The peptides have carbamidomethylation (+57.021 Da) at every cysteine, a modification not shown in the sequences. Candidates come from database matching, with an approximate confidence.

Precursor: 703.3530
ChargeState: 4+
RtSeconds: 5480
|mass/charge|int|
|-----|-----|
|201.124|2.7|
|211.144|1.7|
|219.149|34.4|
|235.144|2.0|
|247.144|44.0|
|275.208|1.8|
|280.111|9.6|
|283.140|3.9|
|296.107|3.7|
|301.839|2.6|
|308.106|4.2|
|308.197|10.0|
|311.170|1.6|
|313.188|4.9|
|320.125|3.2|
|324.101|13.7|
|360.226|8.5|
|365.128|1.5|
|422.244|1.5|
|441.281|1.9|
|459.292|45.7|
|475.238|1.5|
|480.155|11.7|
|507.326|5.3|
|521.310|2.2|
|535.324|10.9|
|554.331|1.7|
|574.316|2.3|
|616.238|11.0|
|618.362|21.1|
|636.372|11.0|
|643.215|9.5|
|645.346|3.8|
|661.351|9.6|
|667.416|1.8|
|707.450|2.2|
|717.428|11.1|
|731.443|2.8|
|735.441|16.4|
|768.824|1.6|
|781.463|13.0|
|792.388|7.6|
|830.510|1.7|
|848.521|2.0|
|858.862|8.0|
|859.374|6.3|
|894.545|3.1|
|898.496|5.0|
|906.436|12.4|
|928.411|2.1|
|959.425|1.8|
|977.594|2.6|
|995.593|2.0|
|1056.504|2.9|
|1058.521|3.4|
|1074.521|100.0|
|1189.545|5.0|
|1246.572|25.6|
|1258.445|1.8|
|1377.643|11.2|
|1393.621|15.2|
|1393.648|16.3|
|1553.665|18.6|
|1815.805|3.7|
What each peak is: 275.208 = y2; 459.292 = y4; 574.316 = y5; 661.351 = y6; 792.388 = y7; 906.436 = y8; 1074.521 = y10; 1189.545 = y11; 1246.572 = y12; 1393.648 = y13; 1553.665 = y14; 858.862 = y15++; 1815.805 = y16; 247.144 = b2; 360.226 = b3; 554.331 = b5; 667.416 = b6; 781.463 = b8; 894.545 = b9; 995.593 = b10; 441.281 = y4-H2O; 1056.504 = y10-H2O; 768.824 = y14-NH3++; 977.594 = b10-H2O; 219.149 = a2; 201.124 = internal TV; 211.144 = internal LP; 280.111 = internal CF-CO; 283.140 = internal PAN; 296.107 = internal YC-CO; 308.106 = internal CF; 308.197 = internal LPP; 313.188 = internal PSK; 320.125 = internal FGD; 324.101 = internal YC; 365.128 = internal CFG; 480.155 = internal CFGD; 535.324 = internal PPIGGL; 616.238 = internal PANMSD
Interpretation: VFLPPIGGLTVYCFGDPANMSDPSKK
Estimated probability: 99%
Modified residues: only the fixed ones | Calculated mass: 2809.3819 Da | Share of listed intensity explained: 76% | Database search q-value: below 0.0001 | Source protein: GTP cyclohydrolase II (SMACR_07018, A0A8S8ZCW7) | Residues: 303-328 | Species: Sordaria macrospora

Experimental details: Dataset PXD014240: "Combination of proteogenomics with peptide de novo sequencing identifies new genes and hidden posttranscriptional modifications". The sample derives from Sordaria macrospora. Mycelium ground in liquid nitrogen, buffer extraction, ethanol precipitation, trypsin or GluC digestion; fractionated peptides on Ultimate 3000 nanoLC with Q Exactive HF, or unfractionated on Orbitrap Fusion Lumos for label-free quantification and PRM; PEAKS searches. Sample conditions: strain: R19027 (wild type); genotype: wild type; genome: PRJNA391581; material: mycelium; time: 7 days; medium: BMM liquid medium; method: trypsin digestion, pH 8. Protease used: trypsin.